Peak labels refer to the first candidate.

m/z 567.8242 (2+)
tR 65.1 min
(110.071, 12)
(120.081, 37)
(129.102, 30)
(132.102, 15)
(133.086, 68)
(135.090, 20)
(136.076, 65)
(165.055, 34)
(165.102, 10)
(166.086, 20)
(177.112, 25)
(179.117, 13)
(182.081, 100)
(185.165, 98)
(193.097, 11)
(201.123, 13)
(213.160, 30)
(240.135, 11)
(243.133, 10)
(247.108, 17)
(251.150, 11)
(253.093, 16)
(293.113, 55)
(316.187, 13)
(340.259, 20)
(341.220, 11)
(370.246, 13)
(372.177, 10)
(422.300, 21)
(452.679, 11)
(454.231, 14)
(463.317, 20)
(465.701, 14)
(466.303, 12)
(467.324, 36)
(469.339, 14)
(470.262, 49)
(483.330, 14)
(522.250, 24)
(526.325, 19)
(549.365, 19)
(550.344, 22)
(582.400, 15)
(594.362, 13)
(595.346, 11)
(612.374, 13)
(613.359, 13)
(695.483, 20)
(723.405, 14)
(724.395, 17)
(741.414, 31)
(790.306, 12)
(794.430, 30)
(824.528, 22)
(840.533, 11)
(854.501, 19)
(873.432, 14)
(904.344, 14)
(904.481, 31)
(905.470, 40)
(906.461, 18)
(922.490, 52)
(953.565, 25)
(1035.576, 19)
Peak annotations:
m/z 182.081: y1+
m/z 185.165: a2+
m/z 136.076: imm Y
m/z 293.113: y2-H2O+
m/z 922.490: y7+
m/z 905.470: y7-NH3+
m/z 904.481: y7-H2O+
m/z 794.430: y6+
m/z 213.160: b2+
m/z 953.565: b8+
m/z 824.528: b7+
m/z 695.483: b6+
m/z 1035.576: y8+
m/z 582.400: b5+
m/z 483.330: int(LQKL)
m/z 370.246: int(LQK)
m/z 341.220: b3+
m/z 243.133: int(LE)
m/z 372.177: int(LEE)
Leading candidate: VLQKLLEEY
Match confidence: high
Formula: C53H87N11O16
Calculated monoisotopic mass: 1133.6332 Da
Explained intensity: 43%
Bonds covered: 7 of 8
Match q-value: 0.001
Measured neutral mass: 1133.634 Da
Residues the ladder does not order: K4-L5

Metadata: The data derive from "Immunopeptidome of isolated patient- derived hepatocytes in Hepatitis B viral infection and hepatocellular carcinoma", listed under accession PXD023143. The sample derives from Homo sapiens. Sample details: extract: HLA-I bound peptides (immunoprecipitation). No digest: the peptides were measured without adding a protease. Fragmentation was carried out by HCD, with Orbitrap Fusion Lumos as the instrument.